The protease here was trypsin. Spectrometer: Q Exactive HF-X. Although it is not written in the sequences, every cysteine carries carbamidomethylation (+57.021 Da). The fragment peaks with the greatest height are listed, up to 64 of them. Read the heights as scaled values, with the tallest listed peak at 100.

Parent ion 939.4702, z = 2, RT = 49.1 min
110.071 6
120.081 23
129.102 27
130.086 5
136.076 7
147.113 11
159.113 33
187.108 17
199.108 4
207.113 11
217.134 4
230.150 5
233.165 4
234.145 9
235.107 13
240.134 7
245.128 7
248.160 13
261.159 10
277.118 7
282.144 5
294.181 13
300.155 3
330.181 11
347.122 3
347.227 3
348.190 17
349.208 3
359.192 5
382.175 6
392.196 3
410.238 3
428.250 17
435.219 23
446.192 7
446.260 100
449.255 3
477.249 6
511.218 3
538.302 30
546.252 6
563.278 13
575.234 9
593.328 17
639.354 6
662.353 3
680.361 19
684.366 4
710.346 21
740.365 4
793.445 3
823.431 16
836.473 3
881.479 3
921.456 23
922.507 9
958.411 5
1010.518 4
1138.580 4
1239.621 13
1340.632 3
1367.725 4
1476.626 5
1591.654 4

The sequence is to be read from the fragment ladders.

The neutral mass is 1876.926 Da for the 2+ precursor at m/z 939.4702.

The y series goes from the C-terminus, and its starting value is water plus a proton (19.018):
y1 147.113: +128.095 = K
y2 294.181: +147.068 = F
y4 538.302: +244.121 = a gap, perhaps F + P, or L/I + M
y5 639.354: +101.052 = T
y7 881.479: +242.125 = a gap, perhaps E + L/I, or K + N
y8 1010.518: +129.039 = E
y9 1138.580: +128.062 = Q
y10 1239.621: +101.041 = T
y11 1367.725: +128.104 = K
MH+ - last y ion: 510.21 = a gap that this step does not resolve

b ions in order from the N-terminus, measured from a proton (1.007):
b2 235.107: +234.100 = a gap, perhaps A + Y, or F + S, or H + P
b3 382.175: +147.068 = F
b4 511.218: +129.043 = E
b6 740.365: +229.147 = a gap, perhaps K + T
b? 1340.632: +600.267 = a gap that this step does not resolve

Partial sequence: (234.100 Da)FEKTQE(242.125 Da)T(244.121 Da)FK.

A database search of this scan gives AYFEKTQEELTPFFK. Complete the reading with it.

AY accounts for the 234.100 gap (calc. 234.100).
EL accounts for the 242.125 gap (calc. 242.127).
PF accounts for the 244.121 gap (calc. 244.121).
Calculated mass 1876.925 Da; observed 1876.926 Da.

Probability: 0.99
What each peak is:
120.081,immonium F
129.102,y1-H2O
130.086,y1-NH3
136.076,immonium Y
147.113,y1
207.113,a2
235.107,b2
294.181,y2
359.192,int(EKT)
382.175,b3
392.196,int(PFF)
511.218,b4
538.302,y4
639.354,y5
684.366,y11++
710.346,b12-H2O++
740.365,b6
881.479,y7
1010.518,y8
1138.580,y9
1239.621,y10
1340.632,b11
1367.725,y11